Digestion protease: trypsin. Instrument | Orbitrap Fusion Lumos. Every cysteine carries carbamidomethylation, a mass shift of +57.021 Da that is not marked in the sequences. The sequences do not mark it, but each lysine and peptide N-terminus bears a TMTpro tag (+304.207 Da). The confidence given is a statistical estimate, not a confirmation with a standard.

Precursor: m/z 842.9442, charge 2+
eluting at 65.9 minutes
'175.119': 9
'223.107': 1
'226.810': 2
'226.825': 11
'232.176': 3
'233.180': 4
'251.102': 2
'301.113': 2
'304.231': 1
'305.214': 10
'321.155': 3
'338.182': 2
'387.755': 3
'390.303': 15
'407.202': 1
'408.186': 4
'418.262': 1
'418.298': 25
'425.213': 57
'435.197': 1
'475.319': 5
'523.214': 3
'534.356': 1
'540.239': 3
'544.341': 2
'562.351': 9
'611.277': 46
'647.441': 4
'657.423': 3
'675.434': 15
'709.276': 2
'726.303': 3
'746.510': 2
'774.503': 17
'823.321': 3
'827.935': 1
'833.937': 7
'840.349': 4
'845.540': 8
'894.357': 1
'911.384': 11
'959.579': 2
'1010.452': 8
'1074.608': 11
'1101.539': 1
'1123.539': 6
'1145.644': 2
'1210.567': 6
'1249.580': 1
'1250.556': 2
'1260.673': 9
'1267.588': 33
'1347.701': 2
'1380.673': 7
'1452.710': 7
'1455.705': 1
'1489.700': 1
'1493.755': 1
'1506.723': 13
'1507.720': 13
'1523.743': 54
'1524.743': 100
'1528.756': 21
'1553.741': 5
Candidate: IGSLVANDADSYR (secure)
Monoisotopic mass: 1683.8753 Da
Error: -0.8 ppm
Intensity explained: 59%
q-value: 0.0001
Observed mass: 1683.874 Da
Order not fixed by the main ion series: none
Peak annotations:
175.119: y1 +R
338.182: y2 +Y
425.213: y3 +S
540.239: y4 +D
611.277: y5 +A
726.303: y6 +D
840.349: y7 +N
911.384: y8 +A
1010.452: y9 +V
1123.539: y10 +L
1210.567: y11 +S
1267.588: y12 +G
418.298: b1 +I
475.319: b2 +G
562.351: b3 +S
675.434: b4 +L
774.503: b5 +V
845.540: b6 +A
959.579: b7 +N
1074.608: b8 +D
1145.644: b9 +A
1260.673: b10 +D
1347.701: b11 +S
321.155: y2-NH3
407.202: y3-H2O
408.186: y3-NH3
523.214: y4-NH3
709.276: y6-NH3
823.321: y7-NH3
894.357: y8-NH3
1249.580: y12-H2O
1250.556: y12-NH3
544.341: b3-H2O
657.423: b4-H2O
390.303: a1
534.356: a3
647.441: a4
746.510: a5
833.937: parent-H2O++
223.107: int SY-CO
251.102: int SY
301.113: int AND
305.214: cleaved tag